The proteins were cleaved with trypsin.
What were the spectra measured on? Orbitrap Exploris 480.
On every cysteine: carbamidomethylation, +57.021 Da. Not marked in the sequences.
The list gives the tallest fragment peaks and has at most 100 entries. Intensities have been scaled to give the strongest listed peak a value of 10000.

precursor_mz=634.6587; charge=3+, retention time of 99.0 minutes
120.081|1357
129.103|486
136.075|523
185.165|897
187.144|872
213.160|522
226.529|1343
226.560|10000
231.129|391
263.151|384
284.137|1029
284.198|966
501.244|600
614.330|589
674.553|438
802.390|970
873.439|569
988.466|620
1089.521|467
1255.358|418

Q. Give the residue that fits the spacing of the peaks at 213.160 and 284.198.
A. The gap comes to 71.038. The residue that fits is alanine (A), residue mass 71.037.

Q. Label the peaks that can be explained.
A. Imm-F = 120.081, y6 = 802.390, b3 = 284.198, a2 = 185.165, y8 = 988.466, y3 = 501.244, y4 = 614.330, y7 = 873.439, Imm-Y = 136.075, b2 = 213.160, y9 = 1089.521

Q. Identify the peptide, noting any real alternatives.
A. {"IVAVPWFTDAGMLYYR": 0.99}

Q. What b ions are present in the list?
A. b2 and b3.

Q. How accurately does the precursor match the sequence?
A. The calculated m/z comes out at 634.6588, for an error of -0.2 ppm.